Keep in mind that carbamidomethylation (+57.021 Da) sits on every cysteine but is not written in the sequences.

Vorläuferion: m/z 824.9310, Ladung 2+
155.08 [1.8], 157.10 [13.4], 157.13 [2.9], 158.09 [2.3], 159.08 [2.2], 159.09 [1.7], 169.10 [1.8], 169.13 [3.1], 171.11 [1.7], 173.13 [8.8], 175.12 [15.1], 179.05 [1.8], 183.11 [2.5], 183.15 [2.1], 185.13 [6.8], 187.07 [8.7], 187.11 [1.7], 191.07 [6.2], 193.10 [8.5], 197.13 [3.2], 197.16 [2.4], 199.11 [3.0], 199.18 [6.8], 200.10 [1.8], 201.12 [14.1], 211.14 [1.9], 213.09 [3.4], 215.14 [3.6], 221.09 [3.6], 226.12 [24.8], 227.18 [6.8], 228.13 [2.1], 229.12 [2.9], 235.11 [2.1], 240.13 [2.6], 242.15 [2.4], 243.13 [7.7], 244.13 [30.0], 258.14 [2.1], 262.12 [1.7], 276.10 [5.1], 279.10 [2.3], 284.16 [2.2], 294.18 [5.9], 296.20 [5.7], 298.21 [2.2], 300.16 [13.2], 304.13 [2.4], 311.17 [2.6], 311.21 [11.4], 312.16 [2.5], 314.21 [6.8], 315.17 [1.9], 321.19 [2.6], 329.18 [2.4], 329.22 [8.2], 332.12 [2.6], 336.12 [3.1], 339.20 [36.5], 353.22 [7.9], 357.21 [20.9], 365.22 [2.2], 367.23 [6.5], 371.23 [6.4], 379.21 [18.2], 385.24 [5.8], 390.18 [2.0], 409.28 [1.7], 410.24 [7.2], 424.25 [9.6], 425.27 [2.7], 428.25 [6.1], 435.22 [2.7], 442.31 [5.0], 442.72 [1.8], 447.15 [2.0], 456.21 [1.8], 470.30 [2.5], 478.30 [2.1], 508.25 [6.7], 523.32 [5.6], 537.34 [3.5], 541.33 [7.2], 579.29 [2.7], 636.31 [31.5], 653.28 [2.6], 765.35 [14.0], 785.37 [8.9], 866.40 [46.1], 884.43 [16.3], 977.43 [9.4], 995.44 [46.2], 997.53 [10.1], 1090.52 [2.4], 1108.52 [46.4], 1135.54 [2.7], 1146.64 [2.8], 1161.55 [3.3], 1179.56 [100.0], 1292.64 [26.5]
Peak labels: 175.12 y1+ +R | 379.21 y3+ +GF | 508.25 y4+ +E | 579.29 y5+ +A | 636.31 y6+ +G | 765.35 y7+ +E | 866.40 y8+ +T | 995.44 y9+ +E | 1108.52 y10+ +L | 1179.56 y11+ +A | 1292.64 y12+ +I | 157.10 b2+ +GV | 244.13 b3+ +S | 357.21 b4+ +L | 470.30 b5+ +I | 541.33 b6+ +A | 158.09 y1-NH3+ | 977.43 y9-H2O+ | 1090.52 y10-H2O+ | 1161.55 y11-H2O+ | 226.12 b3-H2O+ | 339.20 b4-H2O+ | 523.32 b6-H2O+ | 329.22 a4+ | 157.13 internal-IA-CO | 159.08 internal-EG-CO | 169.10 internal-VS-H2O | 173.13 internal-SL-CO | 183.11 internal-SL-H2O | 185.13 internal-IA | 187.07 internal-EG | 187.11 internal-VS | 199.18 internal-LI-CO | 201.12 internal-SL | 215.14 internal-LE-CO | 227.18 internal-LI | 243.13 internal-LE | 296.20 internal-SLI-H2O | 298.21 internal-LIA | 314.21 internal-SLI | 385.24 internal-SLIA
Best hit: GVSLIALETEGAEGFR
ID confidence: 0.99
Close rivals: n/a
Elemental formula: C72H117N19O25
Calculated monoisotopic mass: 1647.8468 Da
Mass error: +0.4 ppm
Share of listed intensity explained: 72%
Cleavages seen: 13 of 15
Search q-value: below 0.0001
From protein: Acyl-CoA dehydrogenase (acdA-2, Q5LVW3)
Location: 184-199
Organism: Ruegeria pomeroyi
Order not fixed by the main ion series: G1-V2, G14-F15
Probable co-eluting peptide: DPVSTGDLVIIEGYDG, charge 2, m/z 825.40; its peaks: 191.07 y2+ | 213.09 b2+ | 312.16 b3+ | 653.28 y6+ | 785.37 b8+ | 884.43 b9+ | 997.53 b10+

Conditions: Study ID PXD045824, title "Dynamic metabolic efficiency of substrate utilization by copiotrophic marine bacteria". Species in the dataset: Alteromonas macleodii and Ruegeria pomeroyi DSS-3. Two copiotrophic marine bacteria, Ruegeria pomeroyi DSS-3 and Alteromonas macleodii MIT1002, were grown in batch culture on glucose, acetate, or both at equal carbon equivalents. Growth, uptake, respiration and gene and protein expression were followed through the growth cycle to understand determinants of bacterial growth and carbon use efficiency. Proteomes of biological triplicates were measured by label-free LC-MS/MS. The sample: strain: DSS-3; material: cells; medium: acetate. The proteins underwent trypsin digestion. Data were collected on Orbitrap Fusion.